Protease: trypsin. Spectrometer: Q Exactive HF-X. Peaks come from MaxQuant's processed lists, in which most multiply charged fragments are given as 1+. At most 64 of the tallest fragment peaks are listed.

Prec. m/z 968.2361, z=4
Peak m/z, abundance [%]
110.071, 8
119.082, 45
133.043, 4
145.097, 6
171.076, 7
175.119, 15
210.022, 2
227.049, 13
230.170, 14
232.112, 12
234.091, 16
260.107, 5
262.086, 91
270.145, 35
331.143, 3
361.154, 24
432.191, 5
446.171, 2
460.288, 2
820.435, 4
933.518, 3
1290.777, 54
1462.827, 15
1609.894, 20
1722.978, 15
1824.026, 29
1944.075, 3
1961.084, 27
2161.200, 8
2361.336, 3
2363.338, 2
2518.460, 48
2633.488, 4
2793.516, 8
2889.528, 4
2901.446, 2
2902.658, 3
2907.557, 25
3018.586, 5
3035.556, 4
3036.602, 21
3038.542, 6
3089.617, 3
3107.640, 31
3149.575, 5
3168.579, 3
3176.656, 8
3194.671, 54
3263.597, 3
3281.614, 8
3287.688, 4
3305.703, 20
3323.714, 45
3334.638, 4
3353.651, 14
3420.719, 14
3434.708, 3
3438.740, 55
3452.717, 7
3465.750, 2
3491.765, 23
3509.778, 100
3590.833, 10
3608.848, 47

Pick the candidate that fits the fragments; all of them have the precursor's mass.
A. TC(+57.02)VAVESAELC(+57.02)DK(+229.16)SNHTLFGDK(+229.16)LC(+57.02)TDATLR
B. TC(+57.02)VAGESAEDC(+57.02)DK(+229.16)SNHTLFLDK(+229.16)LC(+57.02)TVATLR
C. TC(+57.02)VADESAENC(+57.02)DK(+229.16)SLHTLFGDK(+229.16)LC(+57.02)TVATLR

Pick C, TC(+57.02)VADESAENC(+57.02)DK(+229.16)SLHTLFGDK(+229.16)LC(+57.02)TVATLR. Matched b and y ions stand at 8 for A, 11 for B and 25 for C.

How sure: 99%
What each peak is: 175.119 y1 +R | 460.288 y4 +ATL | 820.435 y7 +C(+57.02)TV | 933.518 y8 +L | 1290.777 y9 +K(+229.16) | 1462.827 y11 +GD | 1609.894 y12 +F | 1722.978 y13 +L | 1824.026 y14 +T | 1961.084 y15 +H | 2161.200 y17 +SL | 2518.460 y18 +K(+229.16) | 2633.488 y19 +D | 2793.516 y20 +C(+57.02) | 2907.557 y21 +N | 3036.602 y22 +E | 3107.640 y23 +A | 3194.671 y24 +S | 3323.714 y25 +E | 3438.740 y26 +D | 3509.778 y27 +A | 3608.848 y28 +V | 262.086 b2 +TC(+57.02) | 361.154 b3 +V | 432.191 b4 +A | 2889.528 y21-H2O | 3018.586 y22-H2O | 3089.617 y23-H2O | 3176.656 y24-H2O | 3305.703 y25-H2O | 3420.719 y26-H2O | 3491.765 y27-H2O | 3590.833 y28-H2O | 234.091 a2 | 232.112 internal C(+57.02)V-CO | 260.107 internal C(+57.02)V | 331.143 internal C(+57.02)VA | 446.171 internal C(+57.02)VAD | 110.071 immonium H | 133.043 immonium C(cam) | 230.170 cleaved tag